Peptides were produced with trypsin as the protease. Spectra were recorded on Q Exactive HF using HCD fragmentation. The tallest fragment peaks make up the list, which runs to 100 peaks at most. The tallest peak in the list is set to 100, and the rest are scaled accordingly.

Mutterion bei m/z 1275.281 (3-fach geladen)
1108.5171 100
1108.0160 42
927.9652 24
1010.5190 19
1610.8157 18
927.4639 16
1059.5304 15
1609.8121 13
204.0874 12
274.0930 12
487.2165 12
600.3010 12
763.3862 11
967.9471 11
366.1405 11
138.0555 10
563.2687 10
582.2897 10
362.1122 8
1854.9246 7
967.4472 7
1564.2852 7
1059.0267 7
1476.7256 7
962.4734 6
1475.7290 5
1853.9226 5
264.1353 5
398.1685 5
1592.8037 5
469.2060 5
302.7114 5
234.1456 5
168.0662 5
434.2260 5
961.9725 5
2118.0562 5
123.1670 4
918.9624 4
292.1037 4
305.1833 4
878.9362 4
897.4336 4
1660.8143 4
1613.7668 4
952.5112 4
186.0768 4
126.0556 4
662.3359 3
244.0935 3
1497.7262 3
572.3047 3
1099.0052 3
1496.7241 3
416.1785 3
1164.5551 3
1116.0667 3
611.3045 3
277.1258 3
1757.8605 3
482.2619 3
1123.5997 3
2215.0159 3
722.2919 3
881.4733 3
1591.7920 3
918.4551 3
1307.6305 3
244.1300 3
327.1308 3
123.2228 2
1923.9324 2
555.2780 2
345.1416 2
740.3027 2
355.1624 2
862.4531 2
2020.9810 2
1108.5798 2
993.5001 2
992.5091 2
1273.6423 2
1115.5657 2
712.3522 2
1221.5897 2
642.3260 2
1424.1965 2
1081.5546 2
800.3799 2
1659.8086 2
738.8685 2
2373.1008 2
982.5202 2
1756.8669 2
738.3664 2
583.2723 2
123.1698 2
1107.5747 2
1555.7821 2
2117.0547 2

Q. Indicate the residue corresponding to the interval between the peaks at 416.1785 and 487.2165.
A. The gap equals 71.0380 and corresponds to alanine (A), which has a residue mass of 71.0371.

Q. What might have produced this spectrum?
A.
- DQTAALPLAAEETANLPPS(+79.97)PPPSPASEQTVTVEEASK [99%]

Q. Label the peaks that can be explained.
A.
| m/z | ion |
|---|---|
| 234.1456 | y2 |
| 244.0935 | b2 |
| 244.1300 | int(TAA) |
| 305.1833 | y3 |
| 327.1308 | b3-18 |
| 345.1416 | b3 |
| 362.1122 | int(PPS(+79.97)) |
| 398.1685 | b4-18 |
| 416.1785 | b4 |
| 434.2260 | y4 |
| 469.2060 | b5-18 |
| 482.2619 | int(PLAAE) |
| 487.2165 | b5 |
| 563.2687 | y5 |
| 572.3047 | a6 |
| 582.2897 | b6-18 |
| 583.2723 | b6-17 |
| 600.3010 | b6 |
| 611.3045 | int(PLAAEE) |
| 662.3359 | y6 |
| 738.3664 | y14^2 |
| 738.8685 | y14^2 M+1 |
| 763.3862 | y7 |
| 862.4531 | y8 |
| 878.9362 | y17^2 |
| 881.4733 | b9 |
| 918.4551 | y18-18^2 |
| 918.9624 | y18-18^2 M+1 |
| 927.4639 | y18^2 |
| 927.9652 | y18^2 M+1 |
| 952.5112 | b10 |
| 961.9725 | y19-98^2 |
| 962.4734 | y19-98^2 M+1 |
| 1059.0267 | y21-98^2 |
| 1059.5304 | y21-98^2 M+1 |
| 1081.5546 | b11 |
| 1099.0052 | y21-18^2 |
| 1108.0160 | y21^2 |
| 1108.5171 | y21^2 M+1 |
| 1115.5657 | y22-98^2 |
| 1116.0667 | y22-98^2 M+1 |
| 1164.5551 | y22^2 |
| 1221.5897 | y23^2 |
| 1307.6305 | y12 |
| 1475.7290 | y14 |
| 1476.7256 | y14 M+1 |
| 1496.7241 | b15 |
| 1497.7262 | b15 M+1 |
| 1591.7920 | b16-18 |
| 1592.8037 | b16-18 M+1 |
| 1609.8121 | b16 |
| 1610.8157 | b16 M+1 |
| 1659.8086 | y16 |
| 1660.8143 | y32-17^2 |
| 1756.8669 | y17 |
| 1757.8605 | y17 M+1 |
| 1853.9226 | y18 |
| 1854.9246 | y18 M+1 |
| 2117.0547 | y21-98 |
| 2215.0159 | y21 |

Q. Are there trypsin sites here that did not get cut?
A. No.

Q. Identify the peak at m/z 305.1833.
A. m/z 305.1833 corresponds to y3, i.e. the last 3 residues (ASK), charge 1+.

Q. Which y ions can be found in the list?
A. y2, y3, y4, y5, y6, y7, y8, y12, y14, y16, y17, y18, y21, y22 and y23.